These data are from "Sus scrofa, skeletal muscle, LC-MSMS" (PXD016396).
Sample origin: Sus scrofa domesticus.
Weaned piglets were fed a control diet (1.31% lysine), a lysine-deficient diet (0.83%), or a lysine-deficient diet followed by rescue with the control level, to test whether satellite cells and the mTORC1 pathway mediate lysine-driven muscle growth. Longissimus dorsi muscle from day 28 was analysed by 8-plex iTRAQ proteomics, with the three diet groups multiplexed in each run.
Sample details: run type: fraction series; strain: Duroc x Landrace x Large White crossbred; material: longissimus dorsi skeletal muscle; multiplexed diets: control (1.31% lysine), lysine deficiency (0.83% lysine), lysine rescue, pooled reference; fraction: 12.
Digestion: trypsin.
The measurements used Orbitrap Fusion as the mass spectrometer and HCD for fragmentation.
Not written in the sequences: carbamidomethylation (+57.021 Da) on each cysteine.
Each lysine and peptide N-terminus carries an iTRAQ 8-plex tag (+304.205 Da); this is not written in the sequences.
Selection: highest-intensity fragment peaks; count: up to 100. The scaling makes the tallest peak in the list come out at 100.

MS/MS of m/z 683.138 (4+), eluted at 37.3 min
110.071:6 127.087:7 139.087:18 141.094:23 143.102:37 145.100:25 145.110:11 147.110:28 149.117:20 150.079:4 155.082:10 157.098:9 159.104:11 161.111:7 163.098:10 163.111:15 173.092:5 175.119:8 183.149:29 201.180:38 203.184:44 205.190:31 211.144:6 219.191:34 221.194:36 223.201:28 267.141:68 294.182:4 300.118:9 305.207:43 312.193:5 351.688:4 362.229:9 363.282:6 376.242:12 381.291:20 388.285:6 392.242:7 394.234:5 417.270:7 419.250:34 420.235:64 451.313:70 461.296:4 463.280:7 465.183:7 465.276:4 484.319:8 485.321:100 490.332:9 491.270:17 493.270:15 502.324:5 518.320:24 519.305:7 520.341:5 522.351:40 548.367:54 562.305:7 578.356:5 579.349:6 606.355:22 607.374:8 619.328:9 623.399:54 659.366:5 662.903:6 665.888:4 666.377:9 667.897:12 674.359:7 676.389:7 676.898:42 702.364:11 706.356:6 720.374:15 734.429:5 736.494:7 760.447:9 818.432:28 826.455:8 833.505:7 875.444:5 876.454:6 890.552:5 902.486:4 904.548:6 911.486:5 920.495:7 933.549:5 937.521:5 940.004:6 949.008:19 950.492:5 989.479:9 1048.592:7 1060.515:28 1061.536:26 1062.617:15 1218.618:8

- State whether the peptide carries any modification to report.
  Yes, it bears deamidation on N1.

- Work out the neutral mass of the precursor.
  A neutral mass of 2728.523 Da follows from (m/z − 1.00728) × 4.

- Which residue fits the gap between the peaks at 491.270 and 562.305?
  Between the peaks lies a gap of 71.035, matching alanine (A), for which the residue mass is 71.037.

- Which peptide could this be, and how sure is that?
  N(deam)AAGTISKPSDSTGPITAK (secure)

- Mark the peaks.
  300.118 is int(PSD), 392.242 is a(1)+, 417.270 is y(5)++, 420.235 is b(1)+, 451.313 is y(1)+, 463.280 is a(2)+, 491.270 is b(2)+, 522.351 is y(2)+, 562.305 is b(3)+, 619.328 is b(4)+, 623.399 is y(3)+, 667.897 is b(8)-H2O++, 676.898 is b(8)++, 702.364 is b(5)-H2O+, 720.374 is b(5)+, 736.494 is y(4)+, 826.455 is b(11)++, 890.552 is y(6)+, 902.486 is b(7)-H2O+, 911.486 is b(13)-H2O++, 920.495 is b(7)+, 940.004 is b(14)-H2O++, 949.008 is b(14)++

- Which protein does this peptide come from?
  Titin (A0A480SN35), residues 18374 to 18392; it is shared, with other genes numbering 19.

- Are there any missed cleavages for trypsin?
  No missed cleavages.

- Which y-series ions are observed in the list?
  y1, y2, y3, y4, y5 and y6.